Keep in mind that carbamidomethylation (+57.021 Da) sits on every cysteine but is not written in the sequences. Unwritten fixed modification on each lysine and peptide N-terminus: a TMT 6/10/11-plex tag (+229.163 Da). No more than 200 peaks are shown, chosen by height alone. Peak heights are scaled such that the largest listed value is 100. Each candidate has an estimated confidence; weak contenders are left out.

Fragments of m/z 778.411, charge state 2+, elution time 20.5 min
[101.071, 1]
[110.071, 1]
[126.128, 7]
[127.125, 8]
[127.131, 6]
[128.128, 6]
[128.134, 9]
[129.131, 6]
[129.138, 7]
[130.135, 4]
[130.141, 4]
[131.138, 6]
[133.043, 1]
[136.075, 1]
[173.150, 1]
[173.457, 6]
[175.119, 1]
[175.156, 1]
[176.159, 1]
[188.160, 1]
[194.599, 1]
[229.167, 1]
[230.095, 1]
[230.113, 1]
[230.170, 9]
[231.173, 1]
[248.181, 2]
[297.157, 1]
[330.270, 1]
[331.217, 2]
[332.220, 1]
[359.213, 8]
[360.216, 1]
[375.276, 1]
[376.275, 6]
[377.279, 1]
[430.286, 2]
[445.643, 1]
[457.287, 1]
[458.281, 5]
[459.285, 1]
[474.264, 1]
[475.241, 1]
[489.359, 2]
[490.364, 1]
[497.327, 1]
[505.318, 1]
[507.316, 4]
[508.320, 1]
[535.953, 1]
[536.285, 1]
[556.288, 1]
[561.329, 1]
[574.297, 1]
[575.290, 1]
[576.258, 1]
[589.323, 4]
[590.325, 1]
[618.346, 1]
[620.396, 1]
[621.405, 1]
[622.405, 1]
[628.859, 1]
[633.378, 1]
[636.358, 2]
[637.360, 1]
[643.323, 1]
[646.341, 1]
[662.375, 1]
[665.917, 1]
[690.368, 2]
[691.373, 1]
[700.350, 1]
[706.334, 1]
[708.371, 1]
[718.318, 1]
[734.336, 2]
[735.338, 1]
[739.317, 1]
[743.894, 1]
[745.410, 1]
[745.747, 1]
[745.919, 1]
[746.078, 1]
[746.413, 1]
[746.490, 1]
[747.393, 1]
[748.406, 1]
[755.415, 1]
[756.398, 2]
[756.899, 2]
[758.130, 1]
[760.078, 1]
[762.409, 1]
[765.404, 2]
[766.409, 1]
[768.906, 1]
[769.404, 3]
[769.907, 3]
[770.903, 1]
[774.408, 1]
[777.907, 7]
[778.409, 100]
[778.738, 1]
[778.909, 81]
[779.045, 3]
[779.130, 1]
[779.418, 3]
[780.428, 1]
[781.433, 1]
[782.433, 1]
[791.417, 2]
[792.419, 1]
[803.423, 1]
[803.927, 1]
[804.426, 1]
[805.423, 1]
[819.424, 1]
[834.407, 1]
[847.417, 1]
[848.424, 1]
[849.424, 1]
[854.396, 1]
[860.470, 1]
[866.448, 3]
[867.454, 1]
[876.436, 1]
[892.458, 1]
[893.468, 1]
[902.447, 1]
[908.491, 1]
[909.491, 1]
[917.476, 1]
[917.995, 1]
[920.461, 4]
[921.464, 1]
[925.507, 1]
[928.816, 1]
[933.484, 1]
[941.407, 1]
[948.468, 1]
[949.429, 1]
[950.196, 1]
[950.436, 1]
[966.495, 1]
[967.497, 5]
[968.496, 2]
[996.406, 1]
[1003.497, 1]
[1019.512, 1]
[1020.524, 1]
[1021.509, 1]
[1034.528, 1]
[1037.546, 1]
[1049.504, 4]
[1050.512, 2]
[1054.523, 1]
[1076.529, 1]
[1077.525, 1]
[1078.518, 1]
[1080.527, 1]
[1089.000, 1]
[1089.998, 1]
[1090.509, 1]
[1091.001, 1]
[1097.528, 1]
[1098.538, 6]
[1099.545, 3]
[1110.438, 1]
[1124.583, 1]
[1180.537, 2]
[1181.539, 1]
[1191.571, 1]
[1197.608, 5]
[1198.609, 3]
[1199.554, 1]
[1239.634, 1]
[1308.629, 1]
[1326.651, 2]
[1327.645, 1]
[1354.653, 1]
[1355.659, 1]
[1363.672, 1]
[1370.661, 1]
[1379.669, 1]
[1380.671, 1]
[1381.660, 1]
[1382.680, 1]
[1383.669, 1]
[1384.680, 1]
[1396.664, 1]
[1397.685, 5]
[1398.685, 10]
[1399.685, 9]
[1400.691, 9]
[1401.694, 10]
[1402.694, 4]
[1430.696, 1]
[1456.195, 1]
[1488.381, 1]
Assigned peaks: y1 = 376.275 | y2 = 507.316 | y3 = 636.358 | y4 = 765.404 | y5 = 866.448 | y6 = 967.497 | y7 = 1098.538 | y8 = 1197.608 | b1 = 359.213 | b2 = 458.281 | b3 = 589.323 | b4 = 690.368 | b5 = 791.417 | b6 = 920.461 | b7 = 1049.504 | b8 = 1180.537 | y3-H2O = 618.346 | y4-H2O = 747.393 | y7-H2O = 1080.527 | b6-H2O = 902.447 | a1 = 331.217 | a2 = 430.286 | a3 = 561.329 | a4 = 662.375 | a7 = 1021.509 | parent-H2O^2+ = 769.404 | parent^2+ = 778.409 | whole tag = 230.170 | tag reporter = 126.128 | tag reporter = 127.125 | tag reporter = 127.131 | tag reporter = 128.128 | tag reporter = 128.134 | tag reporter = 129.131 | tag reporter = 129.138 | tag reporter = 130.135 | tag reporter = 130.141 | tag reporter = 131.138 | whole tag 13C = 231.173 | a1 13C = 332.220 | b1 13C = 360.216 | y1 13C = 377.279 | b2 13C = 459.285 | y2 13C = 508.320 | b3 13C = 590.325 | y3 13C = 637.360 | b4 13C = 691.373 | y4 13C = 766.409 | parent-H2O^2+ 13C = 769.907 | parent^2+ 13C = 778.909 | parent^2+ 13C2 = 779.418 | b5 13C = 792.419 | y5 13C = 867.454 | b6 13C = 921.464 | y6 13C = 968.496 | b7 13C = 1050.512 | y7 13C = 1099.545 | b8 13C = 1181.539 | y8 13C = 1198.609
Best hit: EVMTTEEMK [99%]
Mods: only the fixed ones
Elemental formula: C60[13C]8H116N12[15N]2O22S2
Theoretical neutral mass: 1554.8039 Da
Share of listed intensity explained: 72%
Cleavages seen: 8 of 8
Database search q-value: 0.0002
From protein: Dynein axonemal heavy chain 3 (DNAH3, Q8TD57)
Protein positions: 811-819
Organism: Homo sapiens
Residues the ladder does not order: none

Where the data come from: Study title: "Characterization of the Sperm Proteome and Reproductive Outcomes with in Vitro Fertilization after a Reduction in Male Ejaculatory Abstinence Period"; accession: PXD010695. The material is from Homo sapiens. The proteins were cleaved with trypsin. Fragmentation was carried out by HCD, with Orbitrap Fusion as the instrument.